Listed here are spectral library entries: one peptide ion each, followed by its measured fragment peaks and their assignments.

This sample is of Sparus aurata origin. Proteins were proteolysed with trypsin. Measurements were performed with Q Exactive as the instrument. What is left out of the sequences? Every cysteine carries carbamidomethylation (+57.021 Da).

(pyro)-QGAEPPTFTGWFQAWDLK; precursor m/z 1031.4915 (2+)
• 147.112:0.16 = y(1)
• 159.090:0.11 = immonium W
• 171.111:0.06 = internal-PT-CO
• 181.096:0.07 = internal-PT-H2O
• 195.111:0.03 = internal-PP
• 199.106:0.05 = internal-PT
• 201.085:0.10 = internal-AE
• 201.121:0.02
• 212.101:0.05 = a(3)
• 221.127:0.02 = internal-TF-CO
• 227.101:0.16 = internal-EP
• 240.096:0.05 = b(3)
• 242.184:0.03 = y(2)-H2O
• 244.106:0.02 = internal-GW
• 249.121:0.02 = internal-TF
• 252.132:0.04
• 260.195:0.29 = y(2)
• 268.163:0.05
• 276.132:0.04 = internal-FQ
• 278.147:0.21 = internal-PPT-H2O
• 285.084:0.02
• 296.158:0.19 = internal-PPT
• 298.137:0.06 = internal-AEP
• 302.111:0.05 = internal-WD
• 328.163:0.03
• 341.142:0.03 = a(4)
• 345.153:0.02 = internal-TGW
• 347.168:0.03 = internal-FQA
• 351.126:0.02 = b(4)-H2O
• 369.137:0.07 = b(4)
• 371.204:0.02
• 373.148:0.06 = internal-AWD
• 375.220:0.18 = y(3)
• 389.178:0.02
• 397.221:0.03
• 399.199:0.02
• 415.230:0.06
• 420.184:0.06
• 425.214:0.07
• 443.225:0.08 = internal-PPTF
• 464.225:0.02
• 466.189:0.07 = b(5)
• 484.180:0.02
• 486.231:0.02 = internal-AWDL
• 492.220:0.01 = internal-FTGW
• 500.283:0.02
• 501.205:0.03 = internal-QAWD
• 516.276:0.02
• 526.262:0.07
• 544.272:0.12 = y(4)-NH3
• 561.298:0.15 = y(4)
• 567.270:0.02 = y(9)-NH3^2
• 583.284:0.02
• 590.268:0.02
• 601.292:0.03 = internal-PPTFTG
• 628.267:0.04
• 632.335:0.17 = y(5)
• 646.278:0.06 = b(7)-H2O
• 648.272:0.03
• 662.325:0.02
• 673.309:0.02
• 690.320:0.02 = internal-PTFTGW
• 691.315:0.03
• 742.376:0.02 = y(6)-H2O
• 743.369:0.04 = y(6)-NH3
• 759.377:0.06
• 760.390:0.09 = y(6)
• 787.371:0.07
• 793.341:0.02 = b(8)-H2O
• 798.889:0.07 = y(13)^2
• 838.409:0.07 = y(14)-H2O^2
• 838.910:0.10 = y(14)-H2O^2 M+1
• 847.415:0.87 = y(14)^2
• 847.916:1.00 = y(14)^2 M+1
• 906.443:0.02
• 907.459:0.17 = y(7)
• 934.438:0.07
• 965.442:0.02
• 992.415:0.02
• 1044.482:0.02
• 1062.495:0.08
• 1093.539:0.07 = y(8)
• 1105.525:0.02
• 1115.523:0.02
• 1116.514:0.02
• 1133.531:0.08 = y(9)-NH3
• 1150.558:0.18 = y(9)
• 1251.606:0.24 = y(10)
• 1319.608:0.02
• 1337.585:0.02
• 1398.673:0.13 = y(11)
• 1416.624:0.02
• 1434.635:0.14
• 1499.720:0.07 = y(12)
• 1547.716:0.02
• 1548.739:0.02
• 1579.763:0.02
• 1596.769:0.13 = y(13)
• 1693.823:0.05 = y(14)
• 1694.826:0.07 = y(14) M+1
Match probability: 99%

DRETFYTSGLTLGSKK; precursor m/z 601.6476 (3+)
• 126.091:0.07
• 129.065:0.08
• 129.102:0.82 = y(1)-H2O
• 130.086:0.35 = y(1)-NH3
• 136.075:1.00 = immonium Y
• 141.065:0.06
• 143.117:0.08
• 147.112:0.82 = y(1)
• 155.081:0.10
• 157.060:0.10
• 157.133:0.07
• 159.076:0.11
• 159.091:0.07
• 169.133:0.14
• 171.112:0.11
• 173.091:0.12
• 173.128:0.34
• 174.087:0.06
• 175.118:0.25
• 183.112:0.07
• 183.148:0.13
• 185.055:0.07
• 185.164:0.30
• 187.071:0.12
• 187.144:0.08
• 197.128:0.17
• 199.180:0.25
• 200.139:0.06
• 201.086:0.06
• 201.123:0.28
• 202.081:0.28
• 207.112:0.08
• 211.143:0.08
• 212.102:0.06
• 213.159:0.07
• 215.138:0.43
• 226.117:0.12
• 227.174:0.15
• 228.133:0.09
• 229.118:0.07
• 240.134:0.06 = internal-SGL-H2O
• 242.148:0.09
• 242.186:0.06
• 243.133:0.32
• 244.092:0.06
• 249.159:0.06
• 258.143:0.11 = internal-SGL
• 260.196:0.28
• 275.207:0.06 = y(2)
• 314.172:0.06
• 371.203:0.09
• 406.717:0.08
• 419.259:0.12 = y(4)
• 457.203:0.07 = b(7)^2
• 458.298:0.09
• 502.222:0.10 = b(4)
• 503.283:0.07
• 507.798:0.06
• 532.344:0.14 = y(5)
• 593.354:0.07
• 619.305:0.07
• 621.300:0.07 = a(5)
• 631.362:0.07
• 633.390:0.20 = y(6)
• 649.290:0.33 = b(5)
• 658.376:0.09
• 659.377:0.12
• 702.399:0.08
• 703.394:0.13
• 728.401:0.29
• 743.406:0.09
• 751.400:0.06
• 759.420:0.10
• 768.387:0.07
• 775.420:0.07
• 794.893:0.10
• 795.395:0.11
• 803.498:0.14 = y(8)
• 812.357:0.18 = b(6)
• 812.429:0.17
• 830.432:0.24
• 846.433:0.08
• 861.401:0.10
• 886.507:0.07
• 887.492:0.07
• 888.485:0.07
• 890.526:0.16 = y(9)
• 915.517:0.21
• 922.480:0.15
• 943.516:0.44
• 958.517:0.12
• 959.506:0.18
• 974.487:0.18
• 991.565:0.09 = y(10)
• 1028.601:0.11
• 1056.601:0.24
• 1057.459:0.15 = b(9)
• 1087.584:0.07
• 1088.573:0.06
• 1106.609:0.06
Match probability: 99%

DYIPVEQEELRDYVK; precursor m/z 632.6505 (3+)
• 136.075:0.18 = immonium Y
• 146.059:0.02
• 147.112:0.21 = y(1)
• 157.133:0.06
• 159.091:0.02
• 169.132:0.36 = internal-PV-CO
• 171.148:0.02
• 175.118:0.02
• 183.112:0.01
• 185.127:0.04
• 187.143:0.02
• 191.080:0.03
• 197.127:0.18 = internal-PV
• 199.070:0.02
• 199.179:0.04
• 201.122:0.03 = internal-VE-CO
• 204.133:0.02
• 206.080:0.02
• 211.143:0.02 = internal-IP
• 215.138:0.03 = internal-EL-CO
• 221.127:0.02
• 226.081:0.03
• 227.174:0.03
• 228.133:0.02
• 229.117:0.02 = internal-VE
• 233.090:0.03
• 235.142:0.02
• 240.096:0.02 = internal-EQ-H2O
• 243.132:0.02 = internal-EL
• 244.091:0.04
• 246.179:0.05 = y(2)
• 251.101:1.00 = a(2)
• 258.107:0.02 = internal-EQ
• 262.069:0.02
• 279.096:0.54 = b(2)
• 284.170:0.02
• 309.117:0.03
• 318.175:0.05
• 326.169:0.09 = internal-PVE
• 327.128:0.06
• 345.138:0.03
• 392.179:0.03 = b(3)
• 394.206:0.03
• 395.188:0.02
• 409.242:0.06 = y(3)
• 412.216:0.02
• 433.201:0.03
• 440.211:0.04
• 454.227:0.03 = internal-PVEQ
• 478.228:0.02
• 502.256:0.09 = y(12)^3
• 524.268:0.02 = y(4)
• 548.763:0.10
• 580.268:0.06
• 590.300:0.02 = y(9)^2
• 591.312:0.03
• 616.297:0.06
• 630.294:0.07
• 645.816:0.03 = y(10)-H2O^2
• 654.821:0.15 = y(10)^2
• 665.831:0.02
• 679.828:0.03
• 680.369:0.02 = y(5)
• 688.359:0.02
• 693.351:0.09
• 704.355:0.10 = y(11)^2
• 712.308:0.02 = internal-PVEQEE
• 743.875:0.03 = y(12)-H2O^2
• 744.371:0.05 = y(12)-NH3^2
• 752.880:0.69 = y(12)^2
• 761.425:0.08
• 769.309:0.03
• 778.371:0.02
• 793.451:0.04 = y(6)
• 795.342:0.02
• 806.435:0.08
• 809.421:0.07 = y(13)^2
• 845.377:0.03
• 868.378:0.03
• 900.397:0.02
• 919.515:0.02
• 920.522:0.02
• 922.494:0.05 = y(7)
• 939.413:0.04
• 950.497:0.03
• 999.467:0.01
• 1020.566:0.03
• 1051.535:0.07 = y(8)
• 1063.458:0.02
• 1096.520:0.06
• 1162.546:0.05
• 1179.592:0.08 = y(9)
• 1231.588:0.02
• 1259.583:0.06
• 1290.622:0.03 = y(10)-H2O
• 1291.624:0.04 = y(10)-H2O M+1
• 1308.634:0.17 = y(10)
• 1330.654:0.03
• 1358.650:0.06
• 1407.699:0.04 = y(11)
Match probability: 99%